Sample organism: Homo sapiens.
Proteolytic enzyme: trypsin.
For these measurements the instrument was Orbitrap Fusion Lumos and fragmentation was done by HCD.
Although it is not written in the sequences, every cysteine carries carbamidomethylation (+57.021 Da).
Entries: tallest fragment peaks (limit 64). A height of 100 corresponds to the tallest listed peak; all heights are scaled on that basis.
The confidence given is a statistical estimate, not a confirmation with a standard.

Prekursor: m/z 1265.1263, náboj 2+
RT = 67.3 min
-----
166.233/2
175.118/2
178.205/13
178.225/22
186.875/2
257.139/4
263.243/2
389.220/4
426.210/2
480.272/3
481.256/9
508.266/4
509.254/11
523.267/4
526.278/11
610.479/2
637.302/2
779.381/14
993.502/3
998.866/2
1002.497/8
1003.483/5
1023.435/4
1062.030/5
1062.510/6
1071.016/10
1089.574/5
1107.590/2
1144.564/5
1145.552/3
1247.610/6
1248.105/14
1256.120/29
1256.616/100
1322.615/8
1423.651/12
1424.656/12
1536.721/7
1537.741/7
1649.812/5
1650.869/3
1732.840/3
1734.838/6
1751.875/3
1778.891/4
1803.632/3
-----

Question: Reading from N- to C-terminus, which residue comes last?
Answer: R (arginine).

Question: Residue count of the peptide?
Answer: Number of residues: 21.

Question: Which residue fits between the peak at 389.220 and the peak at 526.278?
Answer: Between the peaks lies a gap of 137.058, matching histidine (H), for which the residue mass is 137.059.

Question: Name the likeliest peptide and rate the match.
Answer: {"QLFHPEQLITGK[GG]EDAANNYAR": "99%"}

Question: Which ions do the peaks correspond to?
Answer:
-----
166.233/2 n/a
175.118/2 y1+
178.205/13 n/a
178.225/22 n/a
186.875/2 n/a
257.139/4 n/a
263.243/2 n/a
389.220/4 b3+
426.210/2 n/a
480.272/3 n/a
481.256/9 n/a
508.266/4 b4-H2O+
509.254/11 b4-NH3+
523.267/4 y4+
526.278/11 b4+
610.479/2 n/a
637.302/2 y5+
779.381/14 y7+
993.502/3 b8+
998.866/2 n/a
1002.497/8 y17++
1003.483/5 n/a
1023.435/4 y9+
1062.030/5 y18-H2O++
1062.510/6 y18-NH3++
1071.016/10 y18++
1089.574/5 b9-NH3+
1107.590/2 n/a
1144.564/5 y19++
1145.552/3 n/a
1247.610/6 n/a
1248.105/14 n/a
1256.120/29 precursor-H2O++
1256.616/100 precursor-NH3++
1322.615/8 y11+
1423.651/12 y12+
1424.656/12 y12+ iso1
1536.721/7 y13+
1537.741/7 n/a
1649.812/5 y14+
1650.869/3 n/a
1732.840/3 b14-H2O+
1734.838/6 n/a
1751.875/3 n/a
1778.891/4 n/a
1803.632/3 n/a
-----

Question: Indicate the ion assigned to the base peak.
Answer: For m/z 1256.616, the assignment is precursor-NH3++: the whole peptide after loss of ammonia.

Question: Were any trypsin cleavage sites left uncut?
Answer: It has none.

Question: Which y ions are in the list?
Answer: y1, y4, y5, y7, y9, y11, y12, y13, y14, y17, y18 and y19.